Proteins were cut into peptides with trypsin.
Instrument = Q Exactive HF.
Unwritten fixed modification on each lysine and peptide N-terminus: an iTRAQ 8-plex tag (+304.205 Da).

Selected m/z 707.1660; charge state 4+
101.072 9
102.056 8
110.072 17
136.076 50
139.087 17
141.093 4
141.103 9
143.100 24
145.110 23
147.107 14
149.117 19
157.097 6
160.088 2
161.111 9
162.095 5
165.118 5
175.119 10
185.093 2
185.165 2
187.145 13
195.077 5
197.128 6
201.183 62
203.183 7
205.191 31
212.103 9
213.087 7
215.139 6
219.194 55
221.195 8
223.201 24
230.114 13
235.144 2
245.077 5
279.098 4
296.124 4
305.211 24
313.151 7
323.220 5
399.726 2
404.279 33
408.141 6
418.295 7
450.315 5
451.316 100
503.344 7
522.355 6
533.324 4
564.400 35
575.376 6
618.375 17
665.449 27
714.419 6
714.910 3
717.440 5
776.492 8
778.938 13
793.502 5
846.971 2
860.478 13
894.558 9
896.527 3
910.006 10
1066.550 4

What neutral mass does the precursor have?
Neutral mass = 4 × (m/z − 1.00728) = 2824.635 Da.

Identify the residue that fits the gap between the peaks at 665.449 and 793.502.
Peak-to-peak difference 128.053; matches glutamine (Q), residue mass 128.059.

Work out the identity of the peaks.
451.32 [y1 +K], 564.40 [y2 +I], 665.45 [y3 +T], 793.50 [y4 +Q], 894.56 [y5 +T], 404.28 [b1 +V], 503.34 [b2 +V], 618.38 [b3 +D], 717.44 [b4 +V], 575.38 [b5(2+) +K], 714.42 [b7(2+) +YD], 778.94 [b8(2+) +E], 860.48 [b9(2+) +Y], 910.01 [b10(2+) +V], 408.14 [internal-YDE], 101.07 [immonium Q], 102.06 [immonium E], 136.08 [immonium Y], 305.21 [tag ion]

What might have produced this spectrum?
VVDVKYDEYVLTQTIK
Match probability: 99%

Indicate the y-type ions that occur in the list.
y1, y2, y3, y4 and y5.

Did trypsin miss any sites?
1 missed: after K5.